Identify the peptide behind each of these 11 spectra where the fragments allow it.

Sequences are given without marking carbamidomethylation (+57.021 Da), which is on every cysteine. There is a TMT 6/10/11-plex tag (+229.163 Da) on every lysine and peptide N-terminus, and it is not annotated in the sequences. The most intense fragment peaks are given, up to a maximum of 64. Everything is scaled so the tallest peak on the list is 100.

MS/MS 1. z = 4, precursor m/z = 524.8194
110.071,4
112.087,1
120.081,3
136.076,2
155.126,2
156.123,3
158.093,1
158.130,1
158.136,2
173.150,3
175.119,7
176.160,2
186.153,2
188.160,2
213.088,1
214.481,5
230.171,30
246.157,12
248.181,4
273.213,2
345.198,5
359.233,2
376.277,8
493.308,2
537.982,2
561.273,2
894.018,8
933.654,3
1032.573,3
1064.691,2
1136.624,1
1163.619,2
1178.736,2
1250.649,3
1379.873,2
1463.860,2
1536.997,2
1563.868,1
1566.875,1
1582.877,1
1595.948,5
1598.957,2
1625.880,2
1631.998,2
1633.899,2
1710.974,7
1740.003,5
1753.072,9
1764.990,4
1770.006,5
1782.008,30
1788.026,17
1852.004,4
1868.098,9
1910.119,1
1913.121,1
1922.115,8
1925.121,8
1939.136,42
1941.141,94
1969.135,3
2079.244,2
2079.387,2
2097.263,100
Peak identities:
376.277 → y1
933.654 → y4
1064.691 → y5
1178.736 → y6
345.198 → b1
561.273 → b3
1032.573 → b5
1163.619 → b6
1250.649 → b7
230.171 → whole tag
Peptide candidates:
1. DSEKNMSIKK - fairly high
Mass error: +0.1 ppm | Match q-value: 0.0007

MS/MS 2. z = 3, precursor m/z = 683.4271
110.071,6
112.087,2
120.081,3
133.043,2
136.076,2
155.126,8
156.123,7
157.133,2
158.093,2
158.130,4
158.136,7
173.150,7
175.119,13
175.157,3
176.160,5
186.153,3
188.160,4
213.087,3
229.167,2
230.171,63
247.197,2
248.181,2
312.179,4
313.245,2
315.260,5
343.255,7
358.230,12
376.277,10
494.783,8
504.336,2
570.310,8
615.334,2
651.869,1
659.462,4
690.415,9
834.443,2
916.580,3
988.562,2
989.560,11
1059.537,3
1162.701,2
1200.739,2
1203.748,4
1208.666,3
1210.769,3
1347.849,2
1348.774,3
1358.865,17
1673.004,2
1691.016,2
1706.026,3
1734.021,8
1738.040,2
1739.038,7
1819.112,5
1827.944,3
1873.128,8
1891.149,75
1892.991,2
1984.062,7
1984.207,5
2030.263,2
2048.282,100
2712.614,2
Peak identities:
376.277 → y1
504.336 → y2
690.415 → y3
1162.701 → y5
1348.774 → y7
1706.026 → y8
343.255 → b1
1358.865 → b6
1673.004 → b8
315.260 → a1
2048.282 → precursor
230.171 → whole tag
Peptide candidates:
1. IKGEKDWQK - fairly high
Mass error: -0.3 ppm | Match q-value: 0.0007

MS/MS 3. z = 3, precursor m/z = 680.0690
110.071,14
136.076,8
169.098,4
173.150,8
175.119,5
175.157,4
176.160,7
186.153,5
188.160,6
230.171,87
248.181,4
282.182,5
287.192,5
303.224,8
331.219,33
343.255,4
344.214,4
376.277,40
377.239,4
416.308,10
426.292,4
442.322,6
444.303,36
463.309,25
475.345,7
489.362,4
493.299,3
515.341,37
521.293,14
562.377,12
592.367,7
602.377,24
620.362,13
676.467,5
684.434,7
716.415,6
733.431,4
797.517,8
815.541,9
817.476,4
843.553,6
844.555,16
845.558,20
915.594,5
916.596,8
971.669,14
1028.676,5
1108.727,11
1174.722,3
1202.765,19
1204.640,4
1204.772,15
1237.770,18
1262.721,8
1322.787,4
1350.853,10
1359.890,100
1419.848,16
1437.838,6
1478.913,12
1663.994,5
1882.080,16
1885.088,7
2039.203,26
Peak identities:
376.277 → y1
602.377 → y3
716.415 → y4
1174.722 → y6
377.239 → b1
521.293 → b3
620.362 → b4
1322.787 → b8
493.299 → a3
592.367 → a4
230.171 → whole tag
Peptide candidates:
1. FGSVPFTKNPEK - fairly high
Mass error: -0.8 ppm | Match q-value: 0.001

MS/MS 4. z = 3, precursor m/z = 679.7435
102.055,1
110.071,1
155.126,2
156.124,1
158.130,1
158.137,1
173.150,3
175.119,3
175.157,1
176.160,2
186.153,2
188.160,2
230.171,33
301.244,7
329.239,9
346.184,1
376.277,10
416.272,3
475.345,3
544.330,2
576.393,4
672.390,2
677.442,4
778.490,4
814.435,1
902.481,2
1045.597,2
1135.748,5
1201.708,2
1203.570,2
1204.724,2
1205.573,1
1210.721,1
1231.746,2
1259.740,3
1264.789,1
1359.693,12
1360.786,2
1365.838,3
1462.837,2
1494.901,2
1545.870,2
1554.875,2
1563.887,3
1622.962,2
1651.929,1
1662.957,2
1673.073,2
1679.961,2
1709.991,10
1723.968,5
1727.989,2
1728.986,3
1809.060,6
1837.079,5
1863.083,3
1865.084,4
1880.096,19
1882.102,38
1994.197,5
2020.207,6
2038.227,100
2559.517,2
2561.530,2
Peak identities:
376.277 → y1
475.345 → y2
576.393 → y3
677.442 → y4
778.490 → y5
1135.748 → y6
1264.789 → y7
1365.838 → y8
329.239 → b1
416.272 → b2
544.330 → b3
672.390 → b4
902.481 → b6
1259.740 → b7
1360.786 → b8
301.244 → a1
1231.746 → a7
102.055 → E immonium
230.171 → whole tag
Peptide candidates:
1. VSQQTEKTTTVK - high
Mass error: +0.0 ppm | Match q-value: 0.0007

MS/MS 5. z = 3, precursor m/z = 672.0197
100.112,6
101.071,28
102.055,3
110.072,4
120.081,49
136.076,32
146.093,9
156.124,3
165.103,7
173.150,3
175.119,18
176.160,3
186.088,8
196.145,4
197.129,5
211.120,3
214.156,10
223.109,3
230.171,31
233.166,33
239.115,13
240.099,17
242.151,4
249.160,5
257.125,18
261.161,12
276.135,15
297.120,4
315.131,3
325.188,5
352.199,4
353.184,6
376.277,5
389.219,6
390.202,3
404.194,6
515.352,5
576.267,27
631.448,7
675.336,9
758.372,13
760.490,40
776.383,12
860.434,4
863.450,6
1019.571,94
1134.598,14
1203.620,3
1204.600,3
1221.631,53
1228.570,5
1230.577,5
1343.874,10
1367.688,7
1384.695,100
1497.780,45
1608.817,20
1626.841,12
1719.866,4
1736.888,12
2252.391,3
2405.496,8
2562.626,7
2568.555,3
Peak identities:
175.119 → y1
389.219 → y6^2
1384.695 → b10
1497.780 → b11
1626.841 → b12
1367.688 → b10-NH3
1608.817 → b12-H2O
390.202 → int(FLE)
102.055 → E immonium
120.081 → F immonium
136.076 → Y immonium
230.171 → whole tag
Peptide candidates:
1. YTNVENTSVFLENVR - very low

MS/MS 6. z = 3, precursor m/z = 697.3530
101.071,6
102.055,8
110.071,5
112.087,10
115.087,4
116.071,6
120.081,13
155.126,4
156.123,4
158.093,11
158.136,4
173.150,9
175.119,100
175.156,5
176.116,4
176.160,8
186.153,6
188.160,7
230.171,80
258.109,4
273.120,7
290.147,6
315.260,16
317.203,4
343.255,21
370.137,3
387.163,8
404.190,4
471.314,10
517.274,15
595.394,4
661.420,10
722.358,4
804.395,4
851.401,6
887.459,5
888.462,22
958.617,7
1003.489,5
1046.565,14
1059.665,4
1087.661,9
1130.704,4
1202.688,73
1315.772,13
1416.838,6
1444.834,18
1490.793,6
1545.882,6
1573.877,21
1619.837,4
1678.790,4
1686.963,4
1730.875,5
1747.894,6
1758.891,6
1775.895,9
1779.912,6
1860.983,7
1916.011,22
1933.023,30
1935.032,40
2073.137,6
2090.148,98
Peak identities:
175.119 → y1
661.420 → y3
317.203 → b1
722.358 → b4
851.401 → b5
158.093 → y1-NH3
102.055 → E immonium
112.087 → R-NH3 immonium
120.081 → F immonium
230.171 → whole tag
Peptide candidates:
1. SFEEEFGTASDKER - fairly high
Mass error: +0.1 ppm | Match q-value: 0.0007

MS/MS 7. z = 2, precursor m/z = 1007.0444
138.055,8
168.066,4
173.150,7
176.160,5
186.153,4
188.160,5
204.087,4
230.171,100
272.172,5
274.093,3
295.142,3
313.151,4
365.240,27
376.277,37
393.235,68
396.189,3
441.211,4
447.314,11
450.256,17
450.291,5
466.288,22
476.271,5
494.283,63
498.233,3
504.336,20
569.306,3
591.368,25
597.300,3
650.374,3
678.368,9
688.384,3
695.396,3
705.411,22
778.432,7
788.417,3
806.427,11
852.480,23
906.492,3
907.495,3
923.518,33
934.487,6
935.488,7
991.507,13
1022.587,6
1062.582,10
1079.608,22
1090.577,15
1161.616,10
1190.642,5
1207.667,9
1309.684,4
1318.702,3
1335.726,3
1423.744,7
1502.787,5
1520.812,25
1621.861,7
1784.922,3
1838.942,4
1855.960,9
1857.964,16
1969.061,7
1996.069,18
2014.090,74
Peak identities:
376.277 → y1
447.314 → y2
504.336 → y3
591.368 → y4
705.411 → y5
852.480 → y6
923.518 → y7
1022.587 → y8
1079.608 → y9
1207.667 → y10
1335.726 → y11
393.235 → b1
494.283 → b2
678.368 → b4
806.427 → b5
934.487 → b6
991.507 → b7
1090.577 → b8
1161.616 → b9
688.384 → y5-NH3
906.492 → y7-NH3
1062.582 → y9-NH3
1190.642 → y10-NH3
1318.702 → y11-NH3
1502.787 → y13-NH3
476.271 → b2-H2O
788.417 → b5-H2O
365.240 → a1
466.288 → a2
650.374 → a4
778.432 → a5
295.142 → int(PSQ-H2O)
313.151 → int(PSQ)
441.211 → int(PSQQ)
498.233 → int(PSQQG)
597.300 → int(PSQQGV)
230.171 → whole tag
907.495 → y7-NH3+i
Peptide candidates:
1. YTPSQQGVAFNSGAK - high
Mass error: +0.5 ppm | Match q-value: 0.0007

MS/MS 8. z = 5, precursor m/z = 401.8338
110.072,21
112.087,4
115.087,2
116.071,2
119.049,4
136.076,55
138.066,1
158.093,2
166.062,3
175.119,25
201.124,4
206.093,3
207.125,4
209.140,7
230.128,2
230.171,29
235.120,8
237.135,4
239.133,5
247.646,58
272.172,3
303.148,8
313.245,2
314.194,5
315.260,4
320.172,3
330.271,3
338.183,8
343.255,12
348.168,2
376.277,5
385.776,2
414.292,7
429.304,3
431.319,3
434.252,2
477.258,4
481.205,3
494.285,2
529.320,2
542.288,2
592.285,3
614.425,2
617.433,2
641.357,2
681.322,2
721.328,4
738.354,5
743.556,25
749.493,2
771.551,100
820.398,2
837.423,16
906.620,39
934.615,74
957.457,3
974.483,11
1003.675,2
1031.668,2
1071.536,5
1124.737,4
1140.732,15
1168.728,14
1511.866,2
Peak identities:
175.119 → y1
494.285 → y3
247.646 → y3^2
738.354 → y5
837.423 → y6
974.483 → y7
1071.536 → y8
343.255 → b1
414.292 → b2
771.551 → b3
934.615 → b4
1031.668 → b5
1168.728 → b6
1511.866 → b9
158.093 → y1-NH3
314.194 → y2-NH3
477.258 → y3-NH3
239.133 → y3-NH3^2
592.285 → y4-NH3
721.328 → y5-NH3
820.398 → y6-NH3
957.457 → y7-NH3
315.260 → a1
743.556 → a3
906.620 → a4
1003.675 → a5
1140.732 → a6
207.125 → int(PH-CO)
209.140 → int(HV-CO)
235.120 → int(PH)
237.135 → int(HV)
320.172 → int(YR)
429.304 → int(AK)
481.205 → int(HVED)
110.072 → H immonium
112.087 → R-NH3 immonium
136.076 → Y immonium
230.171 → whole tag
Peptide candidates:
1. IAKYPHVEDYRR - high
Mass error: +0.8 ppm | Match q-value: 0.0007

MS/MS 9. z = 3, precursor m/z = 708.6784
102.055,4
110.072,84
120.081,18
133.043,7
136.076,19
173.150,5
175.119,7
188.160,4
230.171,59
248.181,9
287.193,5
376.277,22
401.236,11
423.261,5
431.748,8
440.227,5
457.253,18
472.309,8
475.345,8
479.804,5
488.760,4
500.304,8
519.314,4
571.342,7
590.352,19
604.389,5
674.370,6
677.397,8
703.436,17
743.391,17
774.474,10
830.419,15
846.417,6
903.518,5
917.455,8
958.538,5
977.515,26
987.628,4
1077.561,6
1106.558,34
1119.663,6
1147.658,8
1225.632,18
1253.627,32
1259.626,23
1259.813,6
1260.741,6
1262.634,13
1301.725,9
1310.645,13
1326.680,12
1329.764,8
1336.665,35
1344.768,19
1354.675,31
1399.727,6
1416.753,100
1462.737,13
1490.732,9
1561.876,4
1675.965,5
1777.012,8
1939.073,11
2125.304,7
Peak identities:
175.119 → y1
457.253 → y4
830.419 → y7
519.314 → b3
590.352 → b4
703.436 → b5
774.474 → b6
903.518 → b7
440.227 → y4-NH3
102.055 → E immonium
120.081 → F immonium
133.043 → C(cam) immonium
230.171 → whole tag
Peptide candidates:
1. AFAALAECCAPFEPGQR - fairly high
Mass error: +0.1 ppm | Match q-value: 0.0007

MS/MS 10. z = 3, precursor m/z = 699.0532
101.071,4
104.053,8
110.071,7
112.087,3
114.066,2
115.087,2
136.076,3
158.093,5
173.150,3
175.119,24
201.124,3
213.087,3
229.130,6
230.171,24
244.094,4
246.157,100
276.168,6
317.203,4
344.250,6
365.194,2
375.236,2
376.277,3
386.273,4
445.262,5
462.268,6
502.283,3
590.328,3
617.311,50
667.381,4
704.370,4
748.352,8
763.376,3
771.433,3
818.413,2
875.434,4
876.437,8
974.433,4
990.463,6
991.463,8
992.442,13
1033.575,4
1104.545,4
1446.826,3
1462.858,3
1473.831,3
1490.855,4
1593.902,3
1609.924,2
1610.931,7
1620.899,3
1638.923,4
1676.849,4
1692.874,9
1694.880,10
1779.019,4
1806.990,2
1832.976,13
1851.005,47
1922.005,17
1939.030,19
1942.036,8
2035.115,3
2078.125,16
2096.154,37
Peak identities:
175.119 → y1
246.157 → y2
763.376 → y7
386.273 → b1
771.433 → b4
1490.855 → b9
158.093 → y1-NH3
229.130 → y2-NH3
1692.874 → y13-NH3
1473.831 → b9-NH3
1620.899 → b10-NH3
1832.976 → b12-NH3
1462.858 → a9
101.071 → Q immonium
112.087 → R-NH3 immonium
230.171 → whole tag
Peptide candidates:
1. RQQEGFKGTFPDAR - fairly high
Mass error: +0.1 ppm | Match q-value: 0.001

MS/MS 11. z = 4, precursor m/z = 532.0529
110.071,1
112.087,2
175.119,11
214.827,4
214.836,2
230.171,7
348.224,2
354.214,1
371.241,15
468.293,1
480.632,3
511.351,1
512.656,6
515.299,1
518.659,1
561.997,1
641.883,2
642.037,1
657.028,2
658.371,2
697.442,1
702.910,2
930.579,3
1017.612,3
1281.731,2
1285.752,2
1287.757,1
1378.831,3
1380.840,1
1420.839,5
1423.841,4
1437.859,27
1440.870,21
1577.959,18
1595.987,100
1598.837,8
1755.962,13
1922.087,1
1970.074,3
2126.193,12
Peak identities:
175.119 → y1
371.241 → y3
930.579 → b5
1017.612 → b6
658.371 → b10^2
354.214 → y3-NH3
112.087 → R-NH3 immonium
230.171 → whole tag
Peptide candidates:
1. GKTANSPGSGARPDPVR - fairly high
Mass error: +0.9 ppm | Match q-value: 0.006

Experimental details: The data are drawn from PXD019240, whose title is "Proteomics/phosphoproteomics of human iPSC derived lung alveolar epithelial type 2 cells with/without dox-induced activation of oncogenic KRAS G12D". Taxonomy: Homo sapiens. Proteolytic enzyme: trypsin. Run on Q Exactive HF-X. Peaks come from MaxQuant's processed lists, in which most multiply charged fragments are given as 1+.